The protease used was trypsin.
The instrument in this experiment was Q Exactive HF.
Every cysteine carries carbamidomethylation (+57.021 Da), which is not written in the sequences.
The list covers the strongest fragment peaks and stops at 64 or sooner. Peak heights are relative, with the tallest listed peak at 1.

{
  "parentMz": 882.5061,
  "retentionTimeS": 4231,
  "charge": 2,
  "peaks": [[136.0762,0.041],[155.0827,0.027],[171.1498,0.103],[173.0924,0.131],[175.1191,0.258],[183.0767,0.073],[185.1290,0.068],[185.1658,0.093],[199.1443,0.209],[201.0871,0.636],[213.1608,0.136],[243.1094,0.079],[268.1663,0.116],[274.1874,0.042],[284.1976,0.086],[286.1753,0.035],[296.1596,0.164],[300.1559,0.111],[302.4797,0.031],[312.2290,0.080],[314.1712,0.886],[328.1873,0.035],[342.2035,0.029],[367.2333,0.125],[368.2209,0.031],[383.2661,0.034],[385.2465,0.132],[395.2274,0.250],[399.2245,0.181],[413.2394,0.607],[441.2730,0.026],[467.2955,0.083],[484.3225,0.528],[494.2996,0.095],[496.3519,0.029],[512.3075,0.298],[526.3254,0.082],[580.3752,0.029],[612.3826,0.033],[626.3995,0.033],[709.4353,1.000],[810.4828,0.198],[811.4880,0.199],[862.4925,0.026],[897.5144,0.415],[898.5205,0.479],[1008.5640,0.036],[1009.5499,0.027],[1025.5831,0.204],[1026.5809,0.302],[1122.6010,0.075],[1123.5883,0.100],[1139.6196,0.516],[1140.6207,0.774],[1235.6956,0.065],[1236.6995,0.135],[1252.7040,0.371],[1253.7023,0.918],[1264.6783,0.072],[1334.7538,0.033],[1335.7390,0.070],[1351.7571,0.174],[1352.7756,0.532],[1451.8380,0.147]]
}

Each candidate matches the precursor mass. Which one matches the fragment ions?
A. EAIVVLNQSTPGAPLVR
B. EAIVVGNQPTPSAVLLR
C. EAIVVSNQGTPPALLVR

Candidate A.

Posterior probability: 0.99
Annotated peaks: 155.0827 is int PG; 171.1498 is int VV-CO; 173.0924 is a2+; 175.1191 is y1+; 183.0767 is b2-H2O+; 185.1290 is int AI; 185.1658 is int IV-CO; 199.1443 is int VV; 201.0871 is b2+; 213.1608 is int IV; 243.1094 is int NQ; 274.1874 is y2+; 284.1976 is int AIV; 286.1753 is a3+; 296.1596 is b3-H2O+; 312.2290 is int IVV; 314.1712 is b3+; 383.2661 is int AIVV; 385.2465 is a4+; 395.2274 is b4-H2O+; 413.2394 is b4+; 467.2955 is y4-NH3+; 484.3225 is y4+; 494.2996 is b5-H2O+; 512.3075 is b5+; 612.3826 is y6+; 709.4353 is y7+; 810.4828 is y8+; 811.4880 is y8+ isotope; 897.5144 is y9+; 1025.5831 is y10+; 1139.6196 is y11+; 1252.7040 is y12+; 1334.7538 is y13-NH3+; 1351.7571 is y13+